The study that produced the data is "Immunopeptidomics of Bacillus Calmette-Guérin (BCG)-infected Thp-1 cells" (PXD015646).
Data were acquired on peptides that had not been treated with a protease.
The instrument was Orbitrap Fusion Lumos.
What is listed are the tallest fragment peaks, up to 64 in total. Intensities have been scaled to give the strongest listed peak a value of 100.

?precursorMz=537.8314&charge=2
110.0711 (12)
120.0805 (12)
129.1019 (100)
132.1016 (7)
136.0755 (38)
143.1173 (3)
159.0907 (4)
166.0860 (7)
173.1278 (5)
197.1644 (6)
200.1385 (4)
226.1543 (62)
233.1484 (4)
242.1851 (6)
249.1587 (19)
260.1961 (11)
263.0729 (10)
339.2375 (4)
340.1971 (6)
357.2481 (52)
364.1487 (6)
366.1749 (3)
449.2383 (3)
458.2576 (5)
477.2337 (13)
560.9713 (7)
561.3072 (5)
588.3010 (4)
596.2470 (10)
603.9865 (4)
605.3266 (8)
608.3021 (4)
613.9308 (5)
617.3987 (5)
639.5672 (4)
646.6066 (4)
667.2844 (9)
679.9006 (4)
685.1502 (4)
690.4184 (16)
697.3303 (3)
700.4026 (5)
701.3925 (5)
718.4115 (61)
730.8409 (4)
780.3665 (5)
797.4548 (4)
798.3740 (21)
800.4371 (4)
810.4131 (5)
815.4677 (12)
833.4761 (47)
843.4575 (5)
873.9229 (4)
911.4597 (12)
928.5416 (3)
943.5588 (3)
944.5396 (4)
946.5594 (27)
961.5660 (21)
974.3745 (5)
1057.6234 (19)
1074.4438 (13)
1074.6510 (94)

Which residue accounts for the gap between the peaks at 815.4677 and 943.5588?
The interval measures 128.0911 and matches lysine (K), residue mass 128.0950.

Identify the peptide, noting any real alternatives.
  KLTDFLPKL - 0.99

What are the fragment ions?
1074.65 -> p, 718.41 -> b6, 357.25 -> y3, 833.48 -> y7, 946.56 -> y8, 690.42 -> a6, 477.23 -> int. LTDF, 120.08 -> F immonium, 815.47 -> b7, 260.20 -> y2, 605.33 -> b5, 132.10 -> y1, 364.15 -> int. TDF, 242.19 -> b2, 700.40 -> b6-H2O, 458.26 -> b4, 701.39 -> b6-NH3, 617.40 -> y5, 339.24 -> y3-H2O, 588.30 -> b5-NH3, 797.45 -> b7-H2O, 943.56 -> b8, 928.54 -> y8-H2O